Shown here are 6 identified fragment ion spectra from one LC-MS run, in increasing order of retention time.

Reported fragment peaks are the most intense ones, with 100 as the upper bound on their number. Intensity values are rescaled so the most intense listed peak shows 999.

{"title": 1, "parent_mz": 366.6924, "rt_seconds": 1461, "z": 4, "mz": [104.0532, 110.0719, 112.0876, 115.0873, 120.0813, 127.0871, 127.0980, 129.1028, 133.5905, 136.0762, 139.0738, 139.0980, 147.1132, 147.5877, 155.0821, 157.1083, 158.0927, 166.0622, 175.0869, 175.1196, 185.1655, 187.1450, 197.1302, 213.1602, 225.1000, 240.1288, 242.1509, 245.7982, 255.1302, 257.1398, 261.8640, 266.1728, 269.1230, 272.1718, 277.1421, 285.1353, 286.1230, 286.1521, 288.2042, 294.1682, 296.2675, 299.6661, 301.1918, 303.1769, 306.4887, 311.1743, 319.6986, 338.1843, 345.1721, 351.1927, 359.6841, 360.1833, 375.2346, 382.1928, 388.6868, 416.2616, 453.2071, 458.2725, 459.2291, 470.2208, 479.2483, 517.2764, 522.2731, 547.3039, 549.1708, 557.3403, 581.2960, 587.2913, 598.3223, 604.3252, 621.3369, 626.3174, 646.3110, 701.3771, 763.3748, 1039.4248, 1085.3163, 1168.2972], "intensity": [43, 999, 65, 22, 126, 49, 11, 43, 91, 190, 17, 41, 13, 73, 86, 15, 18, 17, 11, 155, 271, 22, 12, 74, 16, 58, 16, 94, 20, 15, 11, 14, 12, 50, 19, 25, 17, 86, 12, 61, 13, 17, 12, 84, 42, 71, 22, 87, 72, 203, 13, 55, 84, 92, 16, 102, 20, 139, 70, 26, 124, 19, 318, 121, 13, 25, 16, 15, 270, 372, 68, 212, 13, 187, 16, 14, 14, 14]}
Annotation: imm M = 104.0532, imm H = 110.0719, imm R-NH3 = 112.0876, imm F = 120.0813, internal PG-CO = 127.0871, b2-NH3 2+ = 139.0738, b2 2+ = 147.5877, internal PG = 155.0821, y1-H2O = 157.1083, y1-NH3 = 158.0927, y1 = 175.1196, b4 2+ = 240.1288, internal LQ = 242.1509, b6 3+ = 255.1302, internal FH-CO = 257.1398, a2 = 266.1728, b2-NH3 = 277.1421, internal FH = 285.1353, internal PGM = 286.1230, y2-NH3 = 286.1521, b2 = 294.1682, y2 = 303.1769, b8 3+ = 306.4887, y6 2+ = 351.1927, b6 2+ = 382.1928, y3 = 416.2616, b8 2+ = 459.2291, b4 = 479.2483, y4 = 547.3039, b10 2+ = 581.2960, a5 = 598.3223, y5 = 604.3252, b5 = 626.3174, y6 = 701.3771, b6 = 763.3748
First choice: RHANFHPGMLQR (prob. 0.99)
Precursor mass error: +2.8 ppm
Order taken from the database: R1-H2, A3-N4

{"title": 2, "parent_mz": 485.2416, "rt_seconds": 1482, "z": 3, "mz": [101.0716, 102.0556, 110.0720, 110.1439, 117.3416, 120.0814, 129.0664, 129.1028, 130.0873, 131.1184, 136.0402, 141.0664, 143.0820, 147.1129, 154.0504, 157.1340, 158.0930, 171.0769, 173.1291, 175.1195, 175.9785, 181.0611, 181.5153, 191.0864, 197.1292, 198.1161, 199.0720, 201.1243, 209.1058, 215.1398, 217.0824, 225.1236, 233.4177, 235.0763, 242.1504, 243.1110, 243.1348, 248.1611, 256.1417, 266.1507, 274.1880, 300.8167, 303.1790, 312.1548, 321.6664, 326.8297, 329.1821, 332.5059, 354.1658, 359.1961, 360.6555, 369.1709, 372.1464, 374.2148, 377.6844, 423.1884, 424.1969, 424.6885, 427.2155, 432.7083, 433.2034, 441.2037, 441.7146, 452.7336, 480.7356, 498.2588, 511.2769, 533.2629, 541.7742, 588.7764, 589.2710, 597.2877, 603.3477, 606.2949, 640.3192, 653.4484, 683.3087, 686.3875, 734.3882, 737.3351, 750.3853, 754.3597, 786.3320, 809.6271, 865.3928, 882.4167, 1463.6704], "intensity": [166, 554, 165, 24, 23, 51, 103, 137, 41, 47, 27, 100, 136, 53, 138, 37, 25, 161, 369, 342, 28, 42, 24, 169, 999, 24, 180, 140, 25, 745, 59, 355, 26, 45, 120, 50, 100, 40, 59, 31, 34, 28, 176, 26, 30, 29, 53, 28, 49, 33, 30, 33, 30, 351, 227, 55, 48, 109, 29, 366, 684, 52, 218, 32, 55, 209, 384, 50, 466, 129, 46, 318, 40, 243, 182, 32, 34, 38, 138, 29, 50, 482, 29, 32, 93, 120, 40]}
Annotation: imm Q = 101.0716, a1 = 102.0556, imm H = 110.0720, y1-NH3 = 158.0930, internal SL-CO = 173.1291, y1 = 175.1195, internal ES-H2O = 199.0720, internal SL = 201.1243, internal HA = 209.1058, a2 = 215.1398, internal ES = 217.0824, b2-H2O = 225.1236, internal LQ = 242.1504, internal QN = 243.1110, b2 = 243.1348, y4 2+ = 256.1417, y2 = 303.1790, internal SLQ = 329.1821, b3-H2O = 354.1658, y6-NH3 2+ = 369.1709, y3 = 374.2148, y6 2+ = 377.6844, y7-H2O 2+ = 432.7083, y7-NH3 2+ = 433.2034, b4-H2O = 441.2037, y7 2+ = 441.7146, y8 2+ = 498.2588, y4 = 511.2769, y9-NH3 2+ = 533.2629, y9 2+ = 541.7742, y10-H2O 2+ = 597.2877, y10 2+ = 606.2949, y5 = 640.3192, y6-NH3 = 737.3351, y6 = 754.3597, y7-NH3 = 865.3928, y7 = 882.4167
First choice: ELESLQNEHAQR (prob. 0.99)
Precursor mass error: +5.0 ppm
Order taken from the database: E1-L2

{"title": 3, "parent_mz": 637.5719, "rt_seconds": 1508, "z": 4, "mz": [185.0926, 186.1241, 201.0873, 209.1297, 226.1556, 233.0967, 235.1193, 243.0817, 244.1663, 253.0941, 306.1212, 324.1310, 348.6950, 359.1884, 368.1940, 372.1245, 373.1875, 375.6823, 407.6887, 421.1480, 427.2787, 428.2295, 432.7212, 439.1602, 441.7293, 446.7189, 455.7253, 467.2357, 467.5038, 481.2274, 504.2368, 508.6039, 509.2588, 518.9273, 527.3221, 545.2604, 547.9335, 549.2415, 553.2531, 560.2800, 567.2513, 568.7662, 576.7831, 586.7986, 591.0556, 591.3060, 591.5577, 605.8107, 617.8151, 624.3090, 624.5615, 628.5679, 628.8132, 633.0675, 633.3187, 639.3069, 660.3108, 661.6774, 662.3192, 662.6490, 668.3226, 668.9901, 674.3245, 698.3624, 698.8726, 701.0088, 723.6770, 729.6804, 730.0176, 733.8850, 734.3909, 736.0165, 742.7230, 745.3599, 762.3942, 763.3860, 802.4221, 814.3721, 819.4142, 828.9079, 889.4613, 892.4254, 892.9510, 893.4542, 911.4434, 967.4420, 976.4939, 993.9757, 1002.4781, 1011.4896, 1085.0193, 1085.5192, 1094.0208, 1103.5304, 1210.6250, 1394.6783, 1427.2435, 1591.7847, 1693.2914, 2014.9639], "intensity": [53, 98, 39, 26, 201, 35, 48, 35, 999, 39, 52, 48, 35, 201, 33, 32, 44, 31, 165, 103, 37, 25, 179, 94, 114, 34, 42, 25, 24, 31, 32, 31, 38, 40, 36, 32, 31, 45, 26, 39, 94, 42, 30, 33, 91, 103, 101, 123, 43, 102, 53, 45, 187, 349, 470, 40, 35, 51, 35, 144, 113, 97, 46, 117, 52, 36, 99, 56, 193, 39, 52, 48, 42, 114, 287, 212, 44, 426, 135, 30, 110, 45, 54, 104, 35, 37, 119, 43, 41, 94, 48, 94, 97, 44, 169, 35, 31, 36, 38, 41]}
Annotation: internal SP = 185.0926, internal GK = 186.1241, y2-H2O = 226.1556, internal PH = 235.1193, y2 = 244.1663, internal HD = 253.0941, b3-H2O = 306.1212, b3 = 324.1310, b7-H2O 2+ = 373.1875, b4-H2O = 421.1480, b4 = 439.1602, b8-H2O 2+ = 446.7189, b8 2+ = 455.7253, b9-NH3 2+ = 504.2368, y16 3+ = 508.6039, y5 = 527.3221, b5-H2O = 549.2415, b5 = 567.2513, b11 2+ = 576.7831, y23 4+ = 591.0556, y23 4+ isotope = 591.3060, y23 4+ 2nd isotope = 591.5577, y12 2+ = 605.8107, precursor-H2O 4+ = 633.0675, precursor-NH3 4+ = 633.3187, b20 3+ = 674.3245, y14 2+ = 698.3624, y15 2+ = 733.8850, y15 2+ isotope = 734.3909, b7-H2O = 745.3599, y16 2+ = 762.3942, b7 = 763.3860, y8 = 802.4221, y17 2+ = 819.4142, y9 = 889.4613, b8-H2O = 892.4254, y18 2+ = 892.9510, y18 2+ isotope = 893.4542, b19 2+ = 967.4420, y10 = 976.4939, b20-NH3 2+ = 1002.4781, b22-H2O 2+ = 1094.0208, y12 = 1210.6250
First choice: EGHDKPVFNGAGKPHSSTSSPSVPK (prob. 0.99)
Precursor mass error: +2.8 ppm
Order taken from the database: E1-G2, P6-V7, G12-K13, P14-H15, T18-S19, P21-V23, P24-K25

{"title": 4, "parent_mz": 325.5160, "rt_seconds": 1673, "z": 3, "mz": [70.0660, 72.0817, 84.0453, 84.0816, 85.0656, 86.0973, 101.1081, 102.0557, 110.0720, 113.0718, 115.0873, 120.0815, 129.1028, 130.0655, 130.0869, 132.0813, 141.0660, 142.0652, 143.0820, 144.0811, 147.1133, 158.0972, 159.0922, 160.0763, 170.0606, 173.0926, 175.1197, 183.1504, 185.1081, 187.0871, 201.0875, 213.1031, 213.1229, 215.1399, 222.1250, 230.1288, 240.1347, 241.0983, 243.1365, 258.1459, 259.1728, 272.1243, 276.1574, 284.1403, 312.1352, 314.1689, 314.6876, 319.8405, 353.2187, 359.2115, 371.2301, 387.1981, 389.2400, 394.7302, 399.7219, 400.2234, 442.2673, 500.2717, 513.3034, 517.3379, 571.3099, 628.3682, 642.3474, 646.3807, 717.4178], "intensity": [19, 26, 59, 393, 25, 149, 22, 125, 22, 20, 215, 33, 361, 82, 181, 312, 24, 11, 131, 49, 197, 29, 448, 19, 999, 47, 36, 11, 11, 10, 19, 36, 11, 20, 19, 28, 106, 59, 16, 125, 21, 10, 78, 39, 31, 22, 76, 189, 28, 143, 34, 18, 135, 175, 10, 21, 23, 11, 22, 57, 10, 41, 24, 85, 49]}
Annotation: imm E-H2O = 84.0453, imm K-NH3 = 84.0816, imm L/I = 86.0973, imm K = 101.1081, imm E = 102.0557, y1-H2O = 129.1028, y2-NH3 2+ = 130.0655, y1-NH3 = 130.0869, y1 = 147.1133, imm W = 159.0922, a2 = 230.1288, y2-H2O = 258.1459, y4 2+ = 259.1728, internal AAE = 272.1243, y2 = 276.1574, y5-H2O 2+ = 314.6876, precursor-NH3 3+ = 319.8405, y6 2+ = 359.2115, y3-H2O = 371.2301, y3 = 389.2400, y7 2+ = 394.7302, internal AAEK = 400.2234, internal AEKL = 442.2673, internal EKLE = 500.2717, y4 = 517.3379, y5-H2O = 628.3682, y5 = 646.3807, y6 = 717.4178
First choice: WAAEKLEK (prob. 0.99)
Precursor mass error: +3.0 ppm
Order taken from the database: none

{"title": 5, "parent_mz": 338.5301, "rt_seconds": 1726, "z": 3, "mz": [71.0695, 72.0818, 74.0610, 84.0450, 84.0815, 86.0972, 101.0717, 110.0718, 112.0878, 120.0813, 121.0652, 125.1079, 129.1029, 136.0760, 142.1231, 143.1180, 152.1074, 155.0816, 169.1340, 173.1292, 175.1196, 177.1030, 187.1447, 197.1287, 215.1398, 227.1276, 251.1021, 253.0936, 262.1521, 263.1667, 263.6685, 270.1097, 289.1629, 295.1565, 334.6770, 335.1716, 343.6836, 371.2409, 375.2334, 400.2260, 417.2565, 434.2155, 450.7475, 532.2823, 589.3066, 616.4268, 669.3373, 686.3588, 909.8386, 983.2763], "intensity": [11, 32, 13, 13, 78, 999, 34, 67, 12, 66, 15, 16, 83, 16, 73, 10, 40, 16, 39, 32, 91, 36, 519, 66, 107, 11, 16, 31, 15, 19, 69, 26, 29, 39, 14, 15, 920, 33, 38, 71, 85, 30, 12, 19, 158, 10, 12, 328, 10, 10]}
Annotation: imm T = 74.0610, imm K-NH3 = 84.0815, imm L/I = 86.0972, imm R-NH3 = 112.0878, internal PG = 155.0816, y1 = 175.1196, a2 = 187.1447, b2-H2O = 197.1287, b2 = 215.1398, internal PGD = 270.1097, y2 = 289.1629, y5 2+ = 295.1565, y6-H2O 2+ = 334.6770, y6-NH3 2+ = 335.1716, y6 2+ = 343.6836, y7 2+ = 400.2260, y3 = 417.2565, y8 2+ = 450.7475, y4 = 532.2823, y5 = 589.3066, y6-NH3 = 669.3373, y6 = 686.3588
First choice: LTLPGDKNR (prob. 0.99)
Precursor mass error: +1.9 ppm
Order taken from the database: none

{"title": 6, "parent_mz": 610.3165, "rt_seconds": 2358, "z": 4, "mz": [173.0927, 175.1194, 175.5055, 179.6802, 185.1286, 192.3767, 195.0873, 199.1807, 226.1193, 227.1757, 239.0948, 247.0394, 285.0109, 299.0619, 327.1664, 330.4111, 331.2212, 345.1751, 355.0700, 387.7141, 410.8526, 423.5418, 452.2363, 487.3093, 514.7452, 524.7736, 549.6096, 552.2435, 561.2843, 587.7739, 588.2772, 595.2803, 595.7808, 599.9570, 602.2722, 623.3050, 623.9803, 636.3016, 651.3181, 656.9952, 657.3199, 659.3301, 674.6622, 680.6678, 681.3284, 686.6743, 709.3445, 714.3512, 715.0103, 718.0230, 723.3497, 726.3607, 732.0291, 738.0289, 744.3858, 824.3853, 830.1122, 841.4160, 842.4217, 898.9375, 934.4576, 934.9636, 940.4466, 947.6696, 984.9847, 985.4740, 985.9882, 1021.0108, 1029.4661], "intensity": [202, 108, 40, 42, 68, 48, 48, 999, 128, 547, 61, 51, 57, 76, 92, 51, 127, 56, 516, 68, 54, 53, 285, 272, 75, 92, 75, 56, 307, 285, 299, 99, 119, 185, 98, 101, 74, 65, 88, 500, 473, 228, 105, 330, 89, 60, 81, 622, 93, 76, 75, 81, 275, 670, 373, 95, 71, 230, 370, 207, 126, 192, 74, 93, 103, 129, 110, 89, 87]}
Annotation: internal AT = 173.0927, y1 = 175.1194, internal LA = 185.1286, internal GH = 195.0873, a2 = 199.1807, b2 = 227.1757, y2 = 331.2212, internal ATAT = 345.1751, y7 2+ = 387.7141, y8 2+ = 452.2363, y16 3+ = 561.2843, y11 2+ = 595.2803, y11 2+ isotope = 595.7808, y18 3+ = 623.3050, y19 3+ = 656.9952, y12 2+ = 659.3301, y20 3+ = 680.6678, y21 3+ = 714.3512, y22 3+ = 738.0289, y14 2+ = 744.3858, y16 2+ = 841.4160, y17 2+ = 898.9375, y18 2+ = 934.4576, y18 2+ isotope = 934.9636, y19 2+ = 984.9847
First choice: LLATATAN[Deamidated]GHGLKGNDESAGLDRR (prob. 0.99)
Precursor mass error: +2.4 ppm
Order taken from the database: G9-H10, G11-L12, G14-D16, S18-D22

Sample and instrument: Material from Homo sapiens was analysed. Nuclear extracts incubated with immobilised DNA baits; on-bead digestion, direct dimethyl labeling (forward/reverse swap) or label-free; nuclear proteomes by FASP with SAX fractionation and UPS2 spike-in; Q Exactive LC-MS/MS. The sample: treatment: SP1 motif DNA; method: label-free; reduction/alkylation: TCEP and MMTS. Enzyme: trypsin. Tandem mass spectra were obtained by HCD.